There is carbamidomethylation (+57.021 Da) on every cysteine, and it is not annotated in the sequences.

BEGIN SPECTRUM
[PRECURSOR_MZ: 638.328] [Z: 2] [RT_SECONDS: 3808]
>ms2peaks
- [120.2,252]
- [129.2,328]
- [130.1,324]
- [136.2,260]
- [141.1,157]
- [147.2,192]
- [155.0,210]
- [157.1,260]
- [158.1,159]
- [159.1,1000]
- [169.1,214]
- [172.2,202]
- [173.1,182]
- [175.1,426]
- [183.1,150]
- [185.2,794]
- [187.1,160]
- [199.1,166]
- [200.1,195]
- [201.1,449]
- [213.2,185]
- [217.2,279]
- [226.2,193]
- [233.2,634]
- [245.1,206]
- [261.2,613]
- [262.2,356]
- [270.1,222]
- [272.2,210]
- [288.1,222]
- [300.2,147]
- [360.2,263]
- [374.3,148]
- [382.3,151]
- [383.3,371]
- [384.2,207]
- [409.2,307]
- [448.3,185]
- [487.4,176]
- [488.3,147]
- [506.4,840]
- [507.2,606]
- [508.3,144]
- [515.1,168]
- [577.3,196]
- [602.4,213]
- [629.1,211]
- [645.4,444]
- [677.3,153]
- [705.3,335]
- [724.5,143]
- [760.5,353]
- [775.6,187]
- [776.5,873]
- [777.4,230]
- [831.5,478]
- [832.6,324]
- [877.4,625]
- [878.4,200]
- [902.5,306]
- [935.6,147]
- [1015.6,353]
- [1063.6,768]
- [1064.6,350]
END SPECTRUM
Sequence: VIWTAQEWSR 0.99
Matched intensity: 35%
From protein: Manganese transport regulator (sirR, I7G0F8)
Residues: 20-29
Fragment ions: y1 175.1 | y2 262.2 | y3 448.3 | y4 577.3 | y5 705.3 | y6 776.5 | y7 877.4 | y8 1063.6 | b2 213.2 | y1-H2O 157.1 | y2-NH3 245.1 | a2 185.2 | imm W 159.1 | y6 isotope 777.4 | y7 isotope 878.4 | y8 isotope 1064.6

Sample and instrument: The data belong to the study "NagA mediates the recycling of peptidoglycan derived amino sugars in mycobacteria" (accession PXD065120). The origin of the sample is Mycolicibacterium smegmatis. The proteins had been digested by trypsin. These spectra were measured on Orbitrap Fusion. Low-resolution MS/MS; allow 0.5 m/z on fragment masses.